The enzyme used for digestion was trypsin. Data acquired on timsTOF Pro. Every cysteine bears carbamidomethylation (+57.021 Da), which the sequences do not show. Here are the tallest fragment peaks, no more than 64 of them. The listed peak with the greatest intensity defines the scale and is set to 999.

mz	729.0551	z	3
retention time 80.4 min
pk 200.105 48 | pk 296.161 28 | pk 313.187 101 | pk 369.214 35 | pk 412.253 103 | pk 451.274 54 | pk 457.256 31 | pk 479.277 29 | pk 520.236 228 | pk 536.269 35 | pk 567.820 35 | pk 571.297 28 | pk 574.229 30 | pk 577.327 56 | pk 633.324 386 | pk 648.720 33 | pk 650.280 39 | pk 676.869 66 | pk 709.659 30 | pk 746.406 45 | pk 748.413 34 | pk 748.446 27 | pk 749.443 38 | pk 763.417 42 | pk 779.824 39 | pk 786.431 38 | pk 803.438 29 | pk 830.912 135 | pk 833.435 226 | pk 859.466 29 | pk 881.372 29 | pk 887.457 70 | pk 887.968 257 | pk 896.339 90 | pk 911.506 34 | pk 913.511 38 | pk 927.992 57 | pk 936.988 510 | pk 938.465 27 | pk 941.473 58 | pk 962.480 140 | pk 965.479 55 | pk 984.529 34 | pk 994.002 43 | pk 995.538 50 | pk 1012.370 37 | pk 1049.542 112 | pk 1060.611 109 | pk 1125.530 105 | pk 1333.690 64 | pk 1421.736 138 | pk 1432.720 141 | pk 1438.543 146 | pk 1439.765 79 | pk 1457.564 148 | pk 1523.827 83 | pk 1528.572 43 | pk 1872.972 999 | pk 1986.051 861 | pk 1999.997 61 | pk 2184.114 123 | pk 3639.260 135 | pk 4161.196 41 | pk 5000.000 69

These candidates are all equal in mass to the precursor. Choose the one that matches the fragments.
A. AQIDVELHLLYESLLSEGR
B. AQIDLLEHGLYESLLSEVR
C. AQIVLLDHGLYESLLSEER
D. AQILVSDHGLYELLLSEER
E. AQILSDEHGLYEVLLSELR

Candidate C: AQIVLLDHGLYESLLSEER. Matched ions (b and y): 5 for A, 5 for B, 18 for C, 10 for D and 5 for E.

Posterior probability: 99%
Annotation: 520.236 = y4 | 633.324 = y5 | 746.406 = y6 | 833.435 = y7 | 962.480 = y8 | 1125.530 = y9 | 1432.720 = y12 | 830.912 = y14 2+ | 887.457 = y15 2+ | 1872.972 = y16 | 936.988 = y16 2+ | 1986.051 = y17 | 200.105 = b2 | 313.187 = b3 | 412.253 = b4 | 1060.611 = b10 | 676.869 = b12 2+ | 1439.765 = b13 | 927.992 = y16-H2O 2+ | 984.529 = y17-H2O 2+ | 296.161 = b3-NH3 | 1421.736 = b13-H2O